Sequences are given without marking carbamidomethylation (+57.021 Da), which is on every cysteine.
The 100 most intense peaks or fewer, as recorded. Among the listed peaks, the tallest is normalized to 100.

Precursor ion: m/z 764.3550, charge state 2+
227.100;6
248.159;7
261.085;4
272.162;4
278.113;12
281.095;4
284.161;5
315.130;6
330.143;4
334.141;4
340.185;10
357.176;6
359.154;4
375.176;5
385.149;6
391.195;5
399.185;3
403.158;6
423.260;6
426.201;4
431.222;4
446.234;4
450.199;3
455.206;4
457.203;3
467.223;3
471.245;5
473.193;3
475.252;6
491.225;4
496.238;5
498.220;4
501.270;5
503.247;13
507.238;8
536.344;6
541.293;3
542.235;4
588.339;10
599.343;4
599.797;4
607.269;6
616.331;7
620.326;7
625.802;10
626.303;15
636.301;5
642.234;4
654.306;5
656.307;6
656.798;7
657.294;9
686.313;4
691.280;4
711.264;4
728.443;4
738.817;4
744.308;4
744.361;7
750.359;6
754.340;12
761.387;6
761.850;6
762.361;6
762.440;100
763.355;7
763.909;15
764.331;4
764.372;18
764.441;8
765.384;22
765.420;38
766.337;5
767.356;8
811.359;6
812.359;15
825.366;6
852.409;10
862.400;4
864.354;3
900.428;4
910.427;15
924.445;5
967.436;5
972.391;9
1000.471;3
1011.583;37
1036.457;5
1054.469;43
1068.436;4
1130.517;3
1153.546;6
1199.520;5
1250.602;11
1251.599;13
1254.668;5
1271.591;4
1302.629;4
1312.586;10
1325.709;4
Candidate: YNPVSDTMISGDTK (high, 99%)
Mods: none | Elemental formula: C64H102N16O25S | Theoretical neutral mass: 1526.6923 Da | Precursor error: +2.1 ppm | Cleavages seen: 8 of 13 | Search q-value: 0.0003 | Order not fixed by the main ion series: Y1-N2, T7-M8, S10-D12, T13-K14
Marked peaks:
- 248.159: y2
- 261.085: b2-NH3
- 278.113: b2
- 457.203: b4-NH3
- 507.238: y5
- 620.326: y6
- 625.802: y12++
- 626.303: y12++ iso1
- 852.409: y8
- 967.436: y9
- 1036.457: y10-H2O
- 1054.469: y10
- 1153.546: y11

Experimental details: Source organism: Arabidopsis thaliana. Experimental condition: extract: IgG bead affinity purification, in-gel tryptic digest. The protein sample was treated with trypsin for digestion. Note that the instrument was maXis.